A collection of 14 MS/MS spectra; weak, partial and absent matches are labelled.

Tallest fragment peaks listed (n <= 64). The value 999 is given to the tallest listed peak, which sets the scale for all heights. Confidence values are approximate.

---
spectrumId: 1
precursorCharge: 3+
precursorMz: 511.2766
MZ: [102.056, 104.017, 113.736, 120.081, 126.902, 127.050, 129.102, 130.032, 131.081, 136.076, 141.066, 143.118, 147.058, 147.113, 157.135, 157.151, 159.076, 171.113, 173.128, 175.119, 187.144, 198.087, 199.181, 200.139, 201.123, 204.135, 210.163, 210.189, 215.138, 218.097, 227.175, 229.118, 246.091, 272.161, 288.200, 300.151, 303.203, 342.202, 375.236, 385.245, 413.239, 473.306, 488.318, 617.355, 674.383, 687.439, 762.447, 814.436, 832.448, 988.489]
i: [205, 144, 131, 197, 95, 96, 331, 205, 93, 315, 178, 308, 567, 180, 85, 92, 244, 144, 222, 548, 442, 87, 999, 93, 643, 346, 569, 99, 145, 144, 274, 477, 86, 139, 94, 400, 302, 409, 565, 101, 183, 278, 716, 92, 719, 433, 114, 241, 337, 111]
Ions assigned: 175.119 y1, 288.200 y2, 375.236 y3, 488.318 y4, 617.355 y5, 674.383 y6, 832.448 y8, 227.175 b2, 342.202 b3, 814.436 y8-H2O, 988.489 y9-H2O, 199.181 a2, 413.239 int LDLA, 102.056 imm(E)
Interpretation: ILDLAC[+71.0371]GTGEISIR (good)
Organism: Bacillus subtilis; Neutral mass: 1530.808 Da

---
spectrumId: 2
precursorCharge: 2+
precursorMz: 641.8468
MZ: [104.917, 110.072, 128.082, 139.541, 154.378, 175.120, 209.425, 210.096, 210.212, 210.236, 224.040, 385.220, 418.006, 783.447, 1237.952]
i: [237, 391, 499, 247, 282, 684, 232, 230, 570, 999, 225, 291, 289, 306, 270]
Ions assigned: 175.120 y1, 783.447 y7, 385.220 b3, 110.072 imm(H)
Interpretation: RLDDGITHVTR (good)
Modified residues: none; Elemental formula: C53H91N19O18; Precursor error: +0.1 ppm; Explained intensity: 29%; Organism: Bacillus subtilis; Neutral mass: 1281.679 Da; Order not shown by the fragments: R1-D3, G5-T10

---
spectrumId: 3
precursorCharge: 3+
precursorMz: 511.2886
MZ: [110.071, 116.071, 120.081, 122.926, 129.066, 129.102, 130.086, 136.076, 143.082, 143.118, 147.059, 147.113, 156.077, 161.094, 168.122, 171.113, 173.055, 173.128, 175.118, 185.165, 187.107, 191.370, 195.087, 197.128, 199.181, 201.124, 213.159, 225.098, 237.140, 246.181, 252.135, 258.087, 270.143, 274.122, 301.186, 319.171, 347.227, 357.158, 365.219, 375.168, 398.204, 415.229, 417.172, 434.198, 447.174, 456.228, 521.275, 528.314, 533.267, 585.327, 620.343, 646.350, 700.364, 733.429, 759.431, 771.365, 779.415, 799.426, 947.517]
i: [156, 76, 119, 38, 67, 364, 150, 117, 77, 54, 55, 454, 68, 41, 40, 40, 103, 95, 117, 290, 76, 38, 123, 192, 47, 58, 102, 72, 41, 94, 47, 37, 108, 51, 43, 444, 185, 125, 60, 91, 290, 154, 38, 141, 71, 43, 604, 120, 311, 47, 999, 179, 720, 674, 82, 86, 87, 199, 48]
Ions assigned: 147.113 y1, 246.181 y2, 347.227 y3, 521.275 y4, 620.343 y5, 733.429 y6, 947.517 y8, 301.186 b3, 415.229 b4, 528.314 b5, 585.327 b6, 700.364 b7, 799.426 b8, 129.102 y1-H2O, 130.086 y1-NH3, 252.135 y4-H2O^2+, 398.204 b4-NH3, 143.118 int IG-CO, 171.113 int IG, 173.055 int GD, 173.128 int TV-CO, 185.165 int VI-CO, 201.124 int TV, 213.159 int VI, 274.122 int VC[+71.0371], 357.158 int VC[+71.0371]T-H2O, 375.168 int VC[+71.0371]T
Interpretation: KTANIGDVIVC[+71.0371]TVK (good)
Organism: Bacillus subtilis; Neutral mass: 1530.844 Da

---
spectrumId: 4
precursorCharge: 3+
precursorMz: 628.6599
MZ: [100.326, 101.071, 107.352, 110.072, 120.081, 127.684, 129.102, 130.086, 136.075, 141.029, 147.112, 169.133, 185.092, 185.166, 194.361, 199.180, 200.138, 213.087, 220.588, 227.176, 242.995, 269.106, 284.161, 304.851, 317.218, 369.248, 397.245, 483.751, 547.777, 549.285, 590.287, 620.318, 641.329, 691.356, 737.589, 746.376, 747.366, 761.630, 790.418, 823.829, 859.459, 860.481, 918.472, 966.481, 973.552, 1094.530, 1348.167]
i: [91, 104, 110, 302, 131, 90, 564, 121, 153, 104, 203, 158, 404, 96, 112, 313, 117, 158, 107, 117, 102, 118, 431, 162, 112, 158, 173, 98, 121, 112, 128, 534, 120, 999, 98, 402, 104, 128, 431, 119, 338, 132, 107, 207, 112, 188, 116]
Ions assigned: 549.285 y4, 620.318 y5, 691.356 y6, 790.418 y7, 918.472 y8, 641.329 b5, 966.481 b8, 483.751 b8^2+, 1094.530 b9, 547.777 b9^2+, 747.366 y13-H2O^2+, 101.071 imm(Q), 110.072 imm(H)
Interpretation: KIMHMPDLQVAATC[+71.0371]VR (good)
Organism: Bacillus subtilis; Neutral mass: 1882.958 Da

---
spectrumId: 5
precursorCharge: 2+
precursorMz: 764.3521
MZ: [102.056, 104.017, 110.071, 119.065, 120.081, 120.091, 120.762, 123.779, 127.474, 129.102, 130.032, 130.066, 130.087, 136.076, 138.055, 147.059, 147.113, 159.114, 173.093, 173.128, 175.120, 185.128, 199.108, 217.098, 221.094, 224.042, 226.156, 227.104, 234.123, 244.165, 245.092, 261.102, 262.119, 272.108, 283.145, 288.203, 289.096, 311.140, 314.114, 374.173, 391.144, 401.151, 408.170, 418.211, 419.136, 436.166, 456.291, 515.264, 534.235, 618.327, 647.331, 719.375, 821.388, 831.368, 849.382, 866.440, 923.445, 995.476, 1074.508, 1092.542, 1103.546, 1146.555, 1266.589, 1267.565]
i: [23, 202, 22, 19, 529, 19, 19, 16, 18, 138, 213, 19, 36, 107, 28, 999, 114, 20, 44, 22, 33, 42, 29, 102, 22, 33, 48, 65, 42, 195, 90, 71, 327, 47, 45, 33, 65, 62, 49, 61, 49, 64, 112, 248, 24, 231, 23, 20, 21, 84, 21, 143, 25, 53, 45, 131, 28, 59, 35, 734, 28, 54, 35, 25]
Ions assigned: 147.113 y1, 244.165 y2, 418.211 y3, 618.327 y5, 719.375 y6, 866.440 y7, 995.476 y8, 1092.542 y9, 1266.589 y10, 262.119 b2, 436.166 b3, 129.102 y1-H2O, 130.087 y1-NH3, 226.156 y2-H2O, 245.092 b2-NH3, 419.136 b3-NH3, 234.123 a2, 408.170 a3, 199.108 int PE-CO, 227.104 int PE, 261.102 int NC[+71.0371]-CO, 272.108 int C[+71.0371]P, 289.096 int NC[+71.0371], 374.173 int PEF, 401.151 int C[+71.0371]PE, 102.056 imm(E), 120.081 imm(F)
Interpretation: FNC[+71.0371]PEFTSLC[+71.0371]PK (good)
Organism: Bacillus subtilis; Neutral mass: 1526.690 Da

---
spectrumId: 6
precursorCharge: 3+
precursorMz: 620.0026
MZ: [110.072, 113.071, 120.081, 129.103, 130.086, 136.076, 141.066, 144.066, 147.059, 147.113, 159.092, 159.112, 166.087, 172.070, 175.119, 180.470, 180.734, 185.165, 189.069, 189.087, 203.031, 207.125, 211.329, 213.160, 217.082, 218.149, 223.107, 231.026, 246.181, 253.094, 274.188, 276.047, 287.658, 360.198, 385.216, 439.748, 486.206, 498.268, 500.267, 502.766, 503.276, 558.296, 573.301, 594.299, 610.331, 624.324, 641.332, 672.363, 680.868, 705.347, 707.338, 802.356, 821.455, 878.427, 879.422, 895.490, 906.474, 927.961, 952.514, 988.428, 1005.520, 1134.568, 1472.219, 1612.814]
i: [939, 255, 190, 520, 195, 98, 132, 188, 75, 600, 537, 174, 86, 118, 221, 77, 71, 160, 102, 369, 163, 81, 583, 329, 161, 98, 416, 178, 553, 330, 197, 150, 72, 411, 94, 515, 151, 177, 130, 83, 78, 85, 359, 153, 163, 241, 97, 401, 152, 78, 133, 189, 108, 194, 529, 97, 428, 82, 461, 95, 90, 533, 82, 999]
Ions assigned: 147.113 y1, 246.181 y2, 498.268 y4, 895.490 y9, 952.514 y10, 821.455 y16^2+, 217.082 b2, 573.301 b5, 672.363 b6, 385.216 b7^2+, 906.474 b8, 1134.568 b12, 624.324 b13^2+, 680.868 b14^2+, 1612.814 b16, 129.103 y1-H2O, 130.086 y1-NH3, 439.748 y9-NH3^2+, 189.087 a2, 172.070 int GGG, 253.094 int HD, 110.072 imm(H)
Interpretation: DTSLRVPHGGGGIIHDVK (firm)
Modified residues: none; Elemental formula: C80H132N26O25; Precursor error: +0.1 ppm; Explained intensity: 53%; Organism: Bacillus subtilis; Neutral mass: 1856.986 Da; Order not shown by the fragments: D1-T2, S3-R5, H15-D16

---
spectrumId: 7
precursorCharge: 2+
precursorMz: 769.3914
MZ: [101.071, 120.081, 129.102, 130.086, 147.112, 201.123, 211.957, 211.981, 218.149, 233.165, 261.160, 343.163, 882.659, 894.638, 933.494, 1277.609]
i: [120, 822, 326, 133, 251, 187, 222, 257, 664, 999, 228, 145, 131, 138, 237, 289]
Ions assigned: 147.112 y1, 218.149 y2, 933.494 y8, 1277.609 y11, 261.160 b2, 129.102 y1-H2O, 130.086 y1-NH3, 201.123 y2-NH3, 233.165 a2, 101.071 imm(Q), 120.081 imm(F)
Interpretation: FLSEQKEDLTEAK (good)
Modified residues: none; Elemental formula: C67H108N16O25; Precursor error: +0.7 ppm; Explained intensity: 83%; Organism: Bacillus subtilis; Neutral mass: 1536.768 Da; Order not shown by the fragments: F1-L2, S3-Q5, K6-E11

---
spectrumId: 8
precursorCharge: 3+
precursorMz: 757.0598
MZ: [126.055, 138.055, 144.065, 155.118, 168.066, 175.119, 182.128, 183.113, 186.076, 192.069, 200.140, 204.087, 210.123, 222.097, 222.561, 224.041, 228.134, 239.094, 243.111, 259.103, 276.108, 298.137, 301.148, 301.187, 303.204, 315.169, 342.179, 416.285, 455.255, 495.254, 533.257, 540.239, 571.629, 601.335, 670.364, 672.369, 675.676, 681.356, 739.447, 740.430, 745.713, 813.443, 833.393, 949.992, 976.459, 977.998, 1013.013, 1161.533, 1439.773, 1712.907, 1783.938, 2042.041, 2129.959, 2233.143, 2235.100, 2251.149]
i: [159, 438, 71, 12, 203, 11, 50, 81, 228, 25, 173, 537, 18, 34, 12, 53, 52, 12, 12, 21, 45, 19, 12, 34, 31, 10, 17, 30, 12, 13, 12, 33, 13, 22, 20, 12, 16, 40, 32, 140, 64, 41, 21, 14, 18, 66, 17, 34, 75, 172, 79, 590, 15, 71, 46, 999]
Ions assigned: 175.119 y1, 601.335 y11^2+, 1439.773 y13, 813.443 y15^2+, 1712.907 y16, 1783.938 y17, 977.998 y19^2+, 2042.041 y20, 228.134 b2, 315.169 b3, 1013.013 y20-NH3^2+, 210.123 b2-H2O, 298.137 b3-NH3, 540.239 b6-NH3, 200.140 a2, 243.111 int GNA, 259.103 int SGN
Interpretation: QVSGNASSVTHRAPSSQSSIIR (good)
Modified residues: none; Elemental formula: C92H157N33O34; Precursor error: +0.2 ppm; Explained intensity: 28%; Organism: Bacillus subtilis; Neutral mass: 2268.158 Da; Order not shown by the fragments: Q1-V2, G4-N5, S8-V9, T10-H11, R12-I21

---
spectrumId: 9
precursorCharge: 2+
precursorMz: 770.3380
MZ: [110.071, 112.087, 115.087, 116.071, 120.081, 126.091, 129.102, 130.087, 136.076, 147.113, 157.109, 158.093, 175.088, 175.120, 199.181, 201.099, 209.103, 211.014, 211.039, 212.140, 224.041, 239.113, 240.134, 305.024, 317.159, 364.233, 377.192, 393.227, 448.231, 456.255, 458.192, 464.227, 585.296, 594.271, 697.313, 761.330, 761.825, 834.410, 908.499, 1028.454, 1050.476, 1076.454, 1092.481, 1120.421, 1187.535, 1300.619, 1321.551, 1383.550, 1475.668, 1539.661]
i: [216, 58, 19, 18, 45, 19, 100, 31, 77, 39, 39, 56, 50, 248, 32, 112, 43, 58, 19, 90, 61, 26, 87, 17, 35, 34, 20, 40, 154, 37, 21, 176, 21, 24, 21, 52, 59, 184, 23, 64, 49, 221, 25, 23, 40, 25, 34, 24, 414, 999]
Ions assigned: 175.120 y1, 377.192 y2, 464.227 y3, 1383.550 y11, 456.255 b4, 585.296 b5, 1076.454 b9, 157.109 y1-H2O, 158.093 y1-NH3, 761.330 parent-H2O^2+, 761.825 parent-NH3^2+, 1539.661 parent, 112.087 imm(R-NH3)
Interpretation: RGLEEMC[+71.0371]ADSW[+15.9949]R (tentative) or RGLEEM[+15.9949]C[+71.0371]ADSWR (tentative)
Organism: Bacillus subtilis; Neutral mass: 1538.661 Da

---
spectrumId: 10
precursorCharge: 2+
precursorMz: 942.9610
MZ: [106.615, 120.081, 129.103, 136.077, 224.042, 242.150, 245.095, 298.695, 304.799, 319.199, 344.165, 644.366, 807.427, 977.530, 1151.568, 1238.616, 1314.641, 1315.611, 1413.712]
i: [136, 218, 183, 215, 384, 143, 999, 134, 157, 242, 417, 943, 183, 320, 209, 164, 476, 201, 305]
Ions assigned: 319.199 y3, 644.366 y6, 807.427 y7, 977.530 y9, 1151.568 y10, 1314.641 y11, 1413.712 y12, 129.103 y1-H2O, 245.095 int PM[+15.9949], 344.165 int PM[+15.9949]V, 136.077 imm(Y)
Interpretation: LNPM[+15.9949]VYC[+71.0371]GLYPIDTAK (good)
Organism: Bacillus subtilis; Neutral mass: 1883.907 Da

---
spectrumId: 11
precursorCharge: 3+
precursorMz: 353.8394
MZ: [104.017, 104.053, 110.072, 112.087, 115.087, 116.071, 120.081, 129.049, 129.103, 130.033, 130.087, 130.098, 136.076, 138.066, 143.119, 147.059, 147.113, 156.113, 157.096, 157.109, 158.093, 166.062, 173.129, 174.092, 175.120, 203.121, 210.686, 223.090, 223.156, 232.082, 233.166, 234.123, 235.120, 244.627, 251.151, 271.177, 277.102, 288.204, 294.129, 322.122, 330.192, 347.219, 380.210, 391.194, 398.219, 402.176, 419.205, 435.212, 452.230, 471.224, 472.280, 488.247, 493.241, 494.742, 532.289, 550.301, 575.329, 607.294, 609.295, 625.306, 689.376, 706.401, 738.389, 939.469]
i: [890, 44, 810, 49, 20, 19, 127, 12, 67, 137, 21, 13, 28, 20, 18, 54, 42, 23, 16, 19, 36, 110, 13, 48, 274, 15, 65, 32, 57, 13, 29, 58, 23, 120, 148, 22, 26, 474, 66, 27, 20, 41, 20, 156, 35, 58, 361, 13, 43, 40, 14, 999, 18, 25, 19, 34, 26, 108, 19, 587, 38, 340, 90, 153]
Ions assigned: 175.120 y1, 391.194 y3, 488.247 y4, 244.627 y4^2+, 625.306 y5, 738.389 y6, 322.122 b2, 157.109 y1-H2O, 158.093 y1-NH3, 471.224 y4-NH3, 607.294 y5-H2O, 147.059 a1, 294.129 a2, 223.156 int IH-CO, 235.120 int HP, 251.151 int IH, 398.219 int FIH, 110.072 imm(H), 112.087 imm(R-NH3), 120.081 imm(F)
Interpretation: C[+71.0371]FIHPSER (good)
Organism: Bacillus subtilis; Neutral mass: 1058.496 Da

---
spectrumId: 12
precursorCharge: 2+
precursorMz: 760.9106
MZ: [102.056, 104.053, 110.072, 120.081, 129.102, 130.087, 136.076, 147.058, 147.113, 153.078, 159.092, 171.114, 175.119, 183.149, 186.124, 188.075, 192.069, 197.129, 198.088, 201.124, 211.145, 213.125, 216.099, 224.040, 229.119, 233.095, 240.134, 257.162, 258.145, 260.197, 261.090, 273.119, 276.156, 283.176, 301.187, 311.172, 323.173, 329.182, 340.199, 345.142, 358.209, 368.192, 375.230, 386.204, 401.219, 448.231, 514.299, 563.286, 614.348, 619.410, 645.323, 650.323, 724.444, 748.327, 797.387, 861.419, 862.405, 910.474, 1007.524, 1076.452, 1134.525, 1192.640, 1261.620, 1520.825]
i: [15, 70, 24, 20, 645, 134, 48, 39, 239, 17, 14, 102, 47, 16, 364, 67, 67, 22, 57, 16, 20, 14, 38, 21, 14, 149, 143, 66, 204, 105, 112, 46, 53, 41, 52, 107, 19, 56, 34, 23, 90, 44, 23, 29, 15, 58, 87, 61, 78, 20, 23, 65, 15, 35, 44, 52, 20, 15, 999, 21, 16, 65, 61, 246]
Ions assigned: 147.113 y1, 260.197 y2, 563.286 y4, 650.323 y5, 797.387 y6, 910.474 y7, 1007.524 y8, 1192.640 y10, 171.114 b2, 258.145 b3, 329.182 b4, 386.204 b5, 514.299 b6, 1261.620 b12, 129.102 y1-H2O, 130.087 y1-NH3, 240.134 b3-H2O, 311.172 b4-H2O, 368.192 b5-H2O, 301.187 a4, 358.209 a5, 1520.825 parent, 183.149 int PL-CO, 186.124 int GK, 198.088 int GSA-H2O, 211.145 int PL, 216.099 int GSA, 257.162 int AGK, 273.119 int GSAG, 283.176 int GKP, 102.056 imm(E), 120.081 imm(F)
Interpretation: LGSAGKPLFSC[+71.0371]EIK (good)
Organism: Bacillus subtilis; Neutral mass: 1519.807 Da

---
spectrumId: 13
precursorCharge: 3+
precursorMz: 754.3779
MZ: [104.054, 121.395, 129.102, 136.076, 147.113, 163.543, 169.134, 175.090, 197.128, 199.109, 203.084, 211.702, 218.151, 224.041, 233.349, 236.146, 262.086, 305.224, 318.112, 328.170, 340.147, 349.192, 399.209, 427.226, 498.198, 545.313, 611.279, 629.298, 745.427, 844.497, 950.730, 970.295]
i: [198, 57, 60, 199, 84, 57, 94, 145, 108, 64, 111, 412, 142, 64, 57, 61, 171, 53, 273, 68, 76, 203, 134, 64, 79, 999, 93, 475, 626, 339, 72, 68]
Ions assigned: 147.113 y1, 218.151 y2, 349.192 y3, 545.313 y5, 745.427 y7, 844.497 y8, 203.084 b2, 318.112 b3, 629.298 b6, 129.102 y1-H2O, 498.198 b5-H2O, 611.279 b6-H2O, 175.090 a2, 169.134 int PV-CO, 197.128 int PV, 199.109 int PT, 262.086 int M(+15.99)N, 328.170 int PVM, 399.209 int PVMA, 104.054 imm(M)
Interpretation: MADPTIVEEVM(+15.99)NAVSIPVMAK (good)
Modified residues: oxidation on M11; Elemental formula: C97H165N23O32S3; Precursor error: -1.5 ppm; Explained intensity: 78%; Organism: Bacillus subtilis; Neutral mass: 2260.112 Da; Order not shown by the fragments: M1-A2, P4-I6, V7-A13, S15-I16, P17-V18

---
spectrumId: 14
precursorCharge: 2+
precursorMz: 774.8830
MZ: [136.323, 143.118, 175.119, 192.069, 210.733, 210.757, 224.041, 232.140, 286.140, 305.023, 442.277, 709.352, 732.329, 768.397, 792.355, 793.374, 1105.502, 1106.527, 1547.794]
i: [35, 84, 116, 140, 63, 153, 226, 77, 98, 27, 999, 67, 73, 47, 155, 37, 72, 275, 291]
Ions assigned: 175.119 y1, 442.277 y4
Interpretation: (+42.01)-MGKM(+15.99)DEMILVAPR (speculative) or (+42.01)-MGKMDEM(+15.99)ILVAPR (speculative) or (+42.01)-M(+15.99)GKMDEMILVAPR (speculative)
Neutral mass: 1547.751 Da

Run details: Sampled organism(s): Bacillus subtilis subsp. subtilis str. 168. The proteins were cleaved with trypsin. The data come from Q Exactive.